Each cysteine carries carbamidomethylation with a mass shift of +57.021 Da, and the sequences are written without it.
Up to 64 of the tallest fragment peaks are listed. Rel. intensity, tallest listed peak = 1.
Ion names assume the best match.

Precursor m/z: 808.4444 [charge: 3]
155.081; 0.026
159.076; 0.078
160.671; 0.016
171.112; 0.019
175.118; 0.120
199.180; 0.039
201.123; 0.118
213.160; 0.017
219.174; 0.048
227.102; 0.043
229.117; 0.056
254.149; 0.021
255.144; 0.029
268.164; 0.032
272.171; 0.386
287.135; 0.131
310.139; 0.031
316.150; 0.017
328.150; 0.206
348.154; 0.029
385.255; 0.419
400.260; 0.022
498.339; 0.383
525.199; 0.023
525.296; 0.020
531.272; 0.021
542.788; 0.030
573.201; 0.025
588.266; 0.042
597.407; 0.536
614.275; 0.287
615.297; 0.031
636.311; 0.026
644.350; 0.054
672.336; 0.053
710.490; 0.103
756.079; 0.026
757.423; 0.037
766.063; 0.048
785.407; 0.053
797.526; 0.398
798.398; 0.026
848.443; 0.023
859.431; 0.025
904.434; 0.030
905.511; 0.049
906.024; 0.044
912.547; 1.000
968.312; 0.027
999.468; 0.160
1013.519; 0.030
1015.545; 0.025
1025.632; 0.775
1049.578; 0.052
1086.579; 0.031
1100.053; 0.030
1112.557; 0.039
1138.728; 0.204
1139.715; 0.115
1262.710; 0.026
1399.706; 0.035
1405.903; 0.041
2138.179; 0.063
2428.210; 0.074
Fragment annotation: y1 (175.12), y2 (272.17), y3 (385.26), y4 (498.34), y5 (597.41), y6 (710.49), y7 (797.53), y8 (912.55), y9 (1025.63), b2 (159.08), b3 (287.14), b6 (614.28), y2-17 (255.14), internal GP (155.08), internal GL (171.11), internal SL (201.12), internal LV (213.16), internal PE (227.10), internal ID (229.12), internal PGL (268.16), internal PET-18 (310.14), internal IDS (316.15), internal PET (328.15), internal PYS (348.15), internal PETPY (588.27)
Suggested sequence: SAQPETPYSGPGLLIDSLVLLPR [0.99]
Calculated mass: 2422.3108 Da
Mass error: +0.2 ppm
Bonds covered: 12 of 22
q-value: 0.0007
Protein match: Laminin subunit beta-2 (LAMB2, P55268)
Protein positions: 701-723
Protein's organism: Homo sapiens
Precursor neutral mass: 2422.311 Da
Cleavage: one end was not made by the enzyme

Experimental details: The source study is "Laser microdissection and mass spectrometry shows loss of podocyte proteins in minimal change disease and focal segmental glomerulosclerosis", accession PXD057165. The sample originates from Homo sapiens. Experimental condition: material: kidney glomeruli (laser-microdissected, FFPE biopsy); clinical group: membranous nephropathy. Protein digestion was performed with trypsin. Tandem mass spectra were obtained on Q Exactive.